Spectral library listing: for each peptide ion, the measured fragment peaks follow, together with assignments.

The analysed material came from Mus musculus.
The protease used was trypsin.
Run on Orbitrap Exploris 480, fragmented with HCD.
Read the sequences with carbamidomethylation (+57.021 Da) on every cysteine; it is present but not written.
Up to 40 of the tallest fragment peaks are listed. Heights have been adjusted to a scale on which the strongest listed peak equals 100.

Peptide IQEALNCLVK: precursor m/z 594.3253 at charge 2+
110.071 = 78
120.081 = 87
129.102 = 96 y1-H2O
130.086 = 52 y1-NH3
131.118 = 89
133.043 = 39 immonium C(cam)
136.076 = 57
147.113 = 75 y1
149.074 = 44
175.119 = 32
201.088 = 38
204.080 = 37
215.139 = 33
225.123 = 38 b2-NH3
226.157 = 25
232.075 = 26
235.119 = 22
242.150 = 61 b2
272.124 = 26
290.080 = 44
292.078 = 23
378.716 = 31
388.164 = 30 internal LNC
403.163 = 27
430.230 = 69
519.298 = 26 y4
528.778 = 34 y9-H2O++
531.279 = 26
617.338 = 33
633.340 = 50 y5
746.425 = 35 y6
756.424 = 63
764.411 = 24
803.417 = 39
817.458 = 55 y7
840.432 = 32
923.503 = 24
946.501 = 100 y8
955.517 = 31
1057.533 = 31 y9-NH3
Confidence: near certain, 99%